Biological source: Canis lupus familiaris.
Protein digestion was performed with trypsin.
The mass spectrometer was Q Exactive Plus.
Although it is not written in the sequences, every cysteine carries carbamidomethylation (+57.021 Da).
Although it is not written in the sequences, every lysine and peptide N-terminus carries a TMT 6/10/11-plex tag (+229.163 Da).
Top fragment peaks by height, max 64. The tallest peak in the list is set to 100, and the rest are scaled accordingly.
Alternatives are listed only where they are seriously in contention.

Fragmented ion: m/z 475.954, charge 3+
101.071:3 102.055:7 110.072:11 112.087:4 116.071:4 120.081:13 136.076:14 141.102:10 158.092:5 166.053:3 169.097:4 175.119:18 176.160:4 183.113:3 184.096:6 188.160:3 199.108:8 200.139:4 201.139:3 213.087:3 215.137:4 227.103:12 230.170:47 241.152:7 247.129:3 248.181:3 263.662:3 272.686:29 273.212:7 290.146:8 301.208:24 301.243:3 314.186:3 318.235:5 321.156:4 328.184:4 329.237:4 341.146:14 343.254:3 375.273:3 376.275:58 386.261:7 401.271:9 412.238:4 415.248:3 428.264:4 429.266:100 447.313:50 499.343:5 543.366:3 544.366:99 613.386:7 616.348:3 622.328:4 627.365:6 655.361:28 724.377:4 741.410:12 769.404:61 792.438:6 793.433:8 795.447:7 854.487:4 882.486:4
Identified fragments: [(376.275, "y1 +K"), (447.313, "y2 +A"), (544.366, "y3 +P"), (272.686, "y3²⁺"), (301.208, "b1 +A"), (429.266, "b2 +Q"), (655.361, "b4 +PE"), (769.404, "b5 +N"), (882.486, "b6 +I"), (412.238, "b2-NH3"), (273.212, "a1"), (401.271, "a2"), (627.365, "a4"), (741.410, "a5"), (854.487, "a6"), (141.102, "int PA-CO"), (169.097, "int PA"), (199.108, "int PE-CO"), (227.103, "int PE"), (341.146, "int PEN"), (101.071, "immonium Q"), (102.055, "immonium E"), (230.170, "whole tag")]
Best candidate: AQPENIPAK, near certain
PTMs: only the fixed ones | Formula: C58[13C]8H110N14[15N]2O18 | Monoisotopic mass: 1424.8393 Da | Backbone bonds with an ion: 7 of 8 | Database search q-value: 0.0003 | Source protein: Collagen alpha-2(I) chain (COL1A2, O46392) | Position in protein: 1206-1214 | Observed mass: 1424.840 Da